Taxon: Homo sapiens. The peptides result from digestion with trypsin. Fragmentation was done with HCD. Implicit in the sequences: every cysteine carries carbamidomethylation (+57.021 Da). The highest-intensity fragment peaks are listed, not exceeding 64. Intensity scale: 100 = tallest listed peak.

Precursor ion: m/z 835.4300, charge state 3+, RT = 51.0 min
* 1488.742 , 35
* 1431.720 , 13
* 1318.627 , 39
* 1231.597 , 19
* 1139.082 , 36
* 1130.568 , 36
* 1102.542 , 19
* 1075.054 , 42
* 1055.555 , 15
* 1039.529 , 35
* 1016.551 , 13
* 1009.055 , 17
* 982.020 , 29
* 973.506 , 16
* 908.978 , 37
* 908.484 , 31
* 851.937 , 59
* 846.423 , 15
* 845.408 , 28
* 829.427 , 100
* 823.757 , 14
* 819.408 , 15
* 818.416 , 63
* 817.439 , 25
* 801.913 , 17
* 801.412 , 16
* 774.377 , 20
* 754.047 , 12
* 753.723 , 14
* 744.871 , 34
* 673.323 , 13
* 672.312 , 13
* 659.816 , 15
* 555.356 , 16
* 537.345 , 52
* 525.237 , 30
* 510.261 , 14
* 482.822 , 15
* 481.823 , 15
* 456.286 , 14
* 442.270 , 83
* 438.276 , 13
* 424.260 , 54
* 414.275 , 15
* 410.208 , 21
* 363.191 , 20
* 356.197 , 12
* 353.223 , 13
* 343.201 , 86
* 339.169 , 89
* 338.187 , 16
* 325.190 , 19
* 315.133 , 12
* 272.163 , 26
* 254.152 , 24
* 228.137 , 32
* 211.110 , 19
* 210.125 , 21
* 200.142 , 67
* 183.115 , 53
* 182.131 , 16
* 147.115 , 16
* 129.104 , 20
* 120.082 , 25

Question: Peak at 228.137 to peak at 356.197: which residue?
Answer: They sit 128.060 apart, and that matches glutamine (Q) (residue mass 128.059).

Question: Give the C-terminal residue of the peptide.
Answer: Lysine, written K.

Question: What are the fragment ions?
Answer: 147.115 y1, 363.191 y3, 510.261 y4, 673.323 y5, 774.377 y6, 845.408 y7, 973.506 y8, 1102.542 y9, 1231.597 y10, 1318.627 y11, 659.816 y11++, 1431.720 y12, 1488.742 y13, 744.871 y13++, 801.412 y14++, 851.937 y15++, 908.484 y16++, 982.020 y17++, 1039.529 y18++, 1075.054 y19++, 1139.082 y20++, 228.137 b2, 356.197 b3, 1016.551 b9, 129.104 y1-H2O, 1130.568 y20-NH3++, 210.125 b2-H2O, 211.110 b2-NH3, 338.187 b3-H2O, 339.169 b3-NH3, 410.208 b4-NH3, 525.237 b5-NH3, 672.312 b6-NH3, 1055.555 b10-H2O, 200.142 a2, 829.427 prec-H2O+++, 254.152 internal-TLG-H2O, 272.163 internal-TLG, 315.133 internal-QAD, 120.082 immonium F, 801.913 y14++ iso1, 908.978 y16++ iso1

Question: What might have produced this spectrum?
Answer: QVQADFITLGLSEEKATYFSEK
Match confidence: firm, 99%

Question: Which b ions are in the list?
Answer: b2, b3 and b9.

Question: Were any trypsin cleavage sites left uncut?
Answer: Missed cleavages: 1; C-terminal to K15.